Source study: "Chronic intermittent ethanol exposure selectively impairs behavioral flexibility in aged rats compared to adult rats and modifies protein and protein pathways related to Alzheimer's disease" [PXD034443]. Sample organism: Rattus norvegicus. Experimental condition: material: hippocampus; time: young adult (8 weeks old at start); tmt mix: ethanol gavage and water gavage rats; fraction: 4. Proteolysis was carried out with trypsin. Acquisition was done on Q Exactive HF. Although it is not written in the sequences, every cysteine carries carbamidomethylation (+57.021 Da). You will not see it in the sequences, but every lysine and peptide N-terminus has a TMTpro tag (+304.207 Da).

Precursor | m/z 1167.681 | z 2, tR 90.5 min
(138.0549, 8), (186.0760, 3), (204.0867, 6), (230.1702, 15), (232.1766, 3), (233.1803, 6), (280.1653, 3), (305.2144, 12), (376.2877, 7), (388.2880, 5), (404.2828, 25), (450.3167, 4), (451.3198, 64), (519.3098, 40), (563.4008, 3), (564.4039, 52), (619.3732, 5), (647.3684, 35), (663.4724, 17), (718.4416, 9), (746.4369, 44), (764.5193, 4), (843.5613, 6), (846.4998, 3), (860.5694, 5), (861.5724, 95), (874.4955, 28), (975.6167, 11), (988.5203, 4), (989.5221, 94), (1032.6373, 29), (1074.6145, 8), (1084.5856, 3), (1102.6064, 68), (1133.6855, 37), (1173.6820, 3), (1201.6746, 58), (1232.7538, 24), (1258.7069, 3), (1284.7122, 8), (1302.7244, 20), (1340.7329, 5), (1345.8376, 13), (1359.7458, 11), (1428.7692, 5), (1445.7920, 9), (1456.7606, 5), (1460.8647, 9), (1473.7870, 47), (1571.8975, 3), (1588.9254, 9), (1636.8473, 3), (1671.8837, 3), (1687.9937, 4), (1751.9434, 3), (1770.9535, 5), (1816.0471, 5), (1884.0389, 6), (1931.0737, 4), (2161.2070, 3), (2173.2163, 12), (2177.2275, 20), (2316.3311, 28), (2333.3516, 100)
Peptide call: VDQVQDIVTGNPTVIK
Posterior probability: 99%
Mods: only the fixed ones
Chemical formula: C91[13C]14H178N22[15N]4O32
Cleavages seen: 15 of 15
Organism: Rattus norvegicus
Observed mass: 2333.347 Da
Peaks accounted for: 451.32: y1 | 564.40: y2 | 663.47: y3 | 764.52: y4 | 861.57: y5 | 975.62: y6 | 1032.64: y7 | 1133.69: y8 | 1232.75: y9 | 1345.84: y10 | 1460.86: y11 | 1588.93: y12 | 1687.99: y13 | 1816.05: y14 | 1931.07: y15 | 404.28: b1 | 519.31: b2 | 647.37: b3 | 746.44: b4 | 874.50: b5 | 989.52: b6 | 1102.61: b7 | 1201.67: b8 | 1302.72: b9 | 1359.75: b10 | 1473.79: b11 | 1671.88: b13 | 1770.95: b14 | 1884.04: b15 | 843.56: y5-H2O | 1571.90: y12-NH3 | 1284.71: b9-H2O | 1456.76: b11-NH3 | 376.29: a1 | 619.37: a3 | 718.44: a4 | 846.50: a5 | 1074.61: a7 | 1173.68: a8 | 1445.79: a11 | 305.21: tag ion